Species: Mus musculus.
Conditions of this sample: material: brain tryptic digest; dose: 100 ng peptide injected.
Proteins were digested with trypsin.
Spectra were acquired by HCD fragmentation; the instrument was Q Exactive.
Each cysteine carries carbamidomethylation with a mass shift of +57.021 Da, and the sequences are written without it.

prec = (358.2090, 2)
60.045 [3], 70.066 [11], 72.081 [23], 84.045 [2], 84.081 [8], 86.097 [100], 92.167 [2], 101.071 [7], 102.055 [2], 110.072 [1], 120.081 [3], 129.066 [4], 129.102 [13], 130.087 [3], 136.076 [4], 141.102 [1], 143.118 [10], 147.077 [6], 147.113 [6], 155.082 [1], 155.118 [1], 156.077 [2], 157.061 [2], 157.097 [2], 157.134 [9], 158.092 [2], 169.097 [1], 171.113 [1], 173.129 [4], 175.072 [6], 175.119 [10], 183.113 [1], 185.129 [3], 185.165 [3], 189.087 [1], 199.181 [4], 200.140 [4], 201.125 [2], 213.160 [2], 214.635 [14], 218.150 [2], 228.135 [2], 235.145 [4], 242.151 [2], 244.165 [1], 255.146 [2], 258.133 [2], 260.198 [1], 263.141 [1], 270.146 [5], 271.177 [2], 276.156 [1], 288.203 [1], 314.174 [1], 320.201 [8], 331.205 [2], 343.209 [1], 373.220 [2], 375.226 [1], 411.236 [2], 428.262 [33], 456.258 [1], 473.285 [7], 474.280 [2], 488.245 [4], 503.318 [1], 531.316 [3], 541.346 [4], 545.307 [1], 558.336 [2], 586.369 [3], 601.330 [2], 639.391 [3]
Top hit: SSLPGVR, probability 0.98
Elemental formula: C30H54N10O10; Backbone bonds with an ion: 3 of 6; Protein's organism: Mus musculus; Precursor neutral mass: 714.403 Da
Fragment matches:
60.045 a1
70.066 immonium P
72.081 immonium V
86.097 immonium L/I
129.102 int(GV-CO)
147.077 a2
155.082 int(PG)
157.061 b2-H2O
157.097 int(GV)
158.092 y1-NH3
173.129 int(SL-CO)
175.072 b2
175.119 y1
183.113 int(SL-H2O)
201.125 int(SL)
214.635 y4^2+
270.146 b3-H2O
271.177 y5^2+
411.236 y4-NH3
428.262 y4
541.346 y5